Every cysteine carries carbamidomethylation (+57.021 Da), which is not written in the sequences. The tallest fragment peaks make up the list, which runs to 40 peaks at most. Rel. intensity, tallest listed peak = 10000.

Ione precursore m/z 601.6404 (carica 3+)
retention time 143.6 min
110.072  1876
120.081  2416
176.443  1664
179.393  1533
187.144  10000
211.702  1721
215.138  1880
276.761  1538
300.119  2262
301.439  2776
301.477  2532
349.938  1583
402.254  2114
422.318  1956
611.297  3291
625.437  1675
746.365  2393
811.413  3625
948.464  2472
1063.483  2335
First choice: TLPSDLLDHSISAFMR - high
Formula: C79H127N21O25S | Theoretical neutral mass: 1801.9033 Da | Error: -2.2 ppm | Matched intensity: 63% | Cleavages seen: 6 of 15 | Residues whose order the peaks leave open: T1-L2, S4-L7, S10-I11, S12-R16
Ion assignments:
110.072  1876 = immonium H
120.081  2416 = immonium F
176.443  1664 = ?
179.393  1533 = ?
187.144  10000 = a2
211.702  1721 = ?
215.138  1880 = b2
276.761  1538 = ?
300.119  2262 = internal PSD
301.439  2776 = ?
301.477  2532 = ?
349.938  1583 = ?
402.254  2114 = ?
422.318  1956 = ?
611.297  3291 = y5
625.437  1675 = ?
746.365  2393 = y13++
811.413  3625 = y7
948.464  2472 = y8
1063.483  2335 = y9

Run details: The biological source of the sample is Sus scrofa domesticus. The protein sample was treated with trypsin for digestion. The measurements used Q Exactive HF as the mass spectrometer and HCD for fragmentation.